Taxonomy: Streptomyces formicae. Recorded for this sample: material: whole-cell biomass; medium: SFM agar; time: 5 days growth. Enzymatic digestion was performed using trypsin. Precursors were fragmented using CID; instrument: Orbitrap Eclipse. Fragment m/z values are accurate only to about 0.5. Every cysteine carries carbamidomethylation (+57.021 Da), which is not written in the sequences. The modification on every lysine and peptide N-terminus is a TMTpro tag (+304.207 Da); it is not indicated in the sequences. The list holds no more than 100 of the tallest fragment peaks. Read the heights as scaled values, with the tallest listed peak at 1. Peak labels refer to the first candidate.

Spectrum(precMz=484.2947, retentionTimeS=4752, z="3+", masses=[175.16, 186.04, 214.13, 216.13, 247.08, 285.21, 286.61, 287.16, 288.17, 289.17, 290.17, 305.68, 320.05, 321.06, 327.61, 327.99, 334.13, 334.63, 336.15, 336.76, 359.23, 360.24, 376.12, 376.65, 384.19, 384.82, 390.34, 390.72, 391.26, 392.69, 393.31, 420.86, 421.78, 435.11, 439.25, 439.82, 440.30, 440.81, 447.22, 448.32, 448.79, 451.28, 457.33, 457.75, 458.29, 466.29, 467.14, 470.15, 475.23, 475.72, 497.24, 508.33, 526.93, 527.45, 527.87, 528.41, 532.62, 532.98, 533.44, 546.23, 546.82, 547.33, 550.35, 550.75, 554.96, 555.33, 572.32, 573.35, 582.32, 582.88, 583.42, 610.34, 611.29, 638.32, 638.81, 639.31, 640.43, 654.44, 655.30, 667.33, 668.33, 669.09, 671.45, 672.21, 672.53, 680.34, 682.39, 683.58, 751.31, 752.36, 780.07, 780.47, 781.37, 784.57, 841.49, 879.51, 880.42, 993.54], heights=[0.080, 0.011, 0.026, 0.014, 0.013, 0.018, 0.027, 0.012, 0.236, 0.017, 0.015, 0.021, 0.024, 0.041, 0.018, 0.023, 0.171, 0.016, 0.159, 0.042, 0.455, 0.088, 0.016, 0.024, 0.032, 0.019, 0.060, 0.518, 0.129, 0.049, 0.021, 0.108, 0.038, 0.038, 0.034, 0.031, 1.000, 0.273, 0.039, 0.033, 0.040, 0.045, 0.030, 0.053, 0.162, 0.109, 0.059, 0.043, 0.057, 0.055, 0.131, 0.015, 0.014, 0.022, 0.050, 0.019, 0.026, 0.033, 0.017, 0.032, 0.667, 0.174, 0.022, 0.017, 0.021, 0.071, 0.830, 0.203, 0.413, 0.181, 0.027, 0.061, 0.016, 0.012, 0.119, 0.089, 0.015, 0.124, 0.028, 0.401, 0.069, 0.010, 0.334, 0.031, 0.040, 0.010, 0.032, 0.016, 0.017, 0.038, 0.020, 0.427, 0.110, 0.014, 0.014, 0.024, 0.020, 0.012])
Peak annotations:
- 175.16: y1
- 288.17: y2
- 334.13: b4^2
- 336.15: y6^2
- 359.23: y3
- 360.24: y3 13C
- 390.72: b5^2
- 392.69: y7^2
- 440.30: b6^2 or y4-18
- 447.22: b2
- 458.29: y4
- 497.24: b7^2
- 546.82: b8^2
- 555.33: y5-17
- 572.32: y5
- 573.35: y5 13C
- 582.32: a3 or b9^2
- 610.34: b3
- 611.29: b3 13C
- 638.81: b10^2
- 667.33: b4
- 668.33: b4 13C
- 671.45: y6
- 780.47: b5
- 781.37: b5 13C
- 841.49: y8
- 879.51: b6
- 993.54: b7
Best match: AAYGLVNVALR
Estimated confidence: 0.99
Also possible: nothing close
PTMs: only the fixed ones
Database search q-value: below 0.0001
Protein: Phenylpropionate dioxygenase-related ring-hydroxylating dioxygenase, large terminal subunit (KY5_1142, A0A291Q322)
Residues: 128-138
Taxon: Streptomyces formicae
Order not shown by the fragments: A1-A2